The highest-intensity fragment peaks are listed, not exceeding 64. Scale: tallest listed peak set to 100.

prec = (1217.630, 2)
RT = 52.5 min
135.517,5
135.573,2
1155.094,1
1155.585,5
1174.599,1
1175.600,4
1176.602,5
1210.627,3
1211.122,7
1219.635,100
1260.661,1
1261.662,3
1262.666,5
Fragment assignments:
mz,ion
1174.599,b10
1260.661,y11
What it could be:
- NALRRPSYTN[+0.9840]GPQEIYIQQGK - weak, 50%
- N[+0.9840]ALRRPSYTNGPQEIYIQQGK - very weak, 5%
- other - weak, 45%
Positional isomers that this scan does not fully resolve.
Precursor neutral mass: 2433.245 Da

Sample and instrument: Bead-beating lysis in 5% SDS, S-Trap digestion with trypsin, 1 µg peptides on 75 cm PepMap C18 nanoLC, 140 min gradient, Orbitrap Exploris 480 DDA top-15. Conditions of this sample: material: tempeh; extract: SDS lysate, S-Trap tryptic peptides. The protein sample was treated with trypsin for digestion. Instrument: Orbitrap Exploris 480; fragmentation: HCD.